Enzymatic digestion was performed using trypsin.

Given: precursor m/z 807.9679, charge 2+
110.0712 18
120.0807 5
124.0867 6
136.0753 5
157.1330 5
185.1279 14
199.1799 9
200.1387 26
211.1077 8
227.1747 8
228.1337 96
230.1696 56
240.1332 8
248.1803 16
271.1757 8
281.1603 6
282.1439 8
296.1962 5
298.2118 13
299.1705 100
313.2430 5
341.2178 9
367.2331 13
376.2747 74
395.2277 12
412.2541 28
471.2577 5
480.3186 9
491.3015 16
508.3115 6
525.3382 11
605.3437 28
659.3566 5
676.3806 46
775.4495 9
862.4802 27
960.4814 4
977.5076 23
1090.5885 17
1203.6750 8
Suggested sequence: NLALLLDSVANDK(tmt)
How sure: secure, 99%
Calculated mass: 1613.9191 Da
Bonds covered: 11 of 12
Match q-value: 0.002
Annotation: 157.1330 is int(LA-CO), 185.1279 is int(LA), 199.1799 is int(LL-CO), 200.1387 is a2+, 211.1077 is b2-NH3+, 227.1747 is int(LL), 228.1337 is b2+, 230.1696 is tag ion, 271.1757 is a3+, 281.1603 is b3-H2O+, 282.1439 is b3-NH3+, 298.2118 is int(LAL), 299.1705 is b3+, 376.2747 is y1+, 395.2277 is b4-NH3+, 412.2541 is b4+, 491.3015 is y2+, 508.3115 is b5-NH3+, 525.3382 is b5+, 605.3437 is y3+, 659.3566 is y4-NH3+, 676.3806 is y4+, 775.4495 is y5+, 862.4802 is y6+, 960.4814 is y7-NH3+, 977.5076 is y7+, 1090.5885 is y8+, 1203.6750 is y9+